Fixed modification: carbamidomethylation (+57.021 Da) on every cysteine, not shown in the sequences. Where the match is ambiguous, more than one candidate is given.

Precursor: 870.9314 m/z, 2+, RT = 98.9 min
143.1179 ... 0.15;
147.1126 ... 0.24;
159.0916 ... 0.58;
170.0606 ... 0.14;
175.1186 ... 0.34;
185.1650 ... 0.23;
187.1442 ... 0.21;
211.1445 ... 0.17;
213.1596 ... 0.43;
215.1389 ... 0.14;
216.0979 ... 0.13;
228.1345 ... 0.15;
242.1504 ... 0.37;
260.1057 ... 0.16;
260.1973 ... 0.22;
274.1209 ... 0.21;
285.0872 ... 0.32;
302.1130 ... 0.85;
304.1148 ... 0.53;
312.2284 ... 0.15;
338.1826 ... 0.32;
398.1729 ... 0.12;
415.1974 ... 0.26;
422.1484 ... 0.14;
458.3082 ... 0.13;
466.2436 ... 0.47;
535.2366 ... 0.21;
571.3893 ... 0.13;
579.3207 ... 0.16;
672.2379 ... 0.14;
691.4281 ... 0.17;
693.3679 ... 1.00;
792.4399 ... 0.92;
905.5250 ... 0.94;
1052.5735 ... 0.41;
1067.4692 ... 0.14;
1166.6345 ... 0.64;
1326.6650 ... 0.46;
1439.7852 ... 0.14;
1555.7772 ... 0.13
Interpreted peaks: y1 175.1186, y2 338.1826, y3 466.2436, y4 579.3207, y5 693.3679, y6 792.4399, y7 905.5250, y8 1052.5735, y9 1166.6345, y10 1326.6650, b2 302.1130, b3 415.1974, b5-NH3 672.2379, a2 274.1209, LV-CO internal 185.1650, LV internal 213.1596, NI internal 228.1345, IQ internal 242.1504, CNF internal 422.1484, LCNF internal 535.2366, Imm-W 159.0916
Candidates, best first:
- WDLCNFLVNIQYR: 0.99
Modified residues: only the fixed ones | Formula: C80H117N21O21S | Calculated mass: 1739.8454 Da | Precursor error: +1.7 ppm | Intensity explained: 72% | Bonds covered: 11 of 12 | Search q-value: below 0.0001 | Measured neutral mass: 1739.848 Da | Order not shown by the fragments: W1-D2

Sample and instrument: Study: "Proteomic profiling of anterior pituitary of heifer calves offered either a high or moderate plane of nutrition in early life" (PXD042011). The sample derives from Bos taurus. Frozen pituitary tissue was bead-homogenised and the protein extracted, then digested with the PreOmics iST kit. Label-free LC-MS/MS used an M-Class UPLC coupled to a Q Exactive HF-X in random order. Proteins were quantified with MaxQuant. Recorded for this sample: material: anterior pituitary; time: 21 weeks of age. Digestion enzyme: trypsin. Fragmentation type: HCD.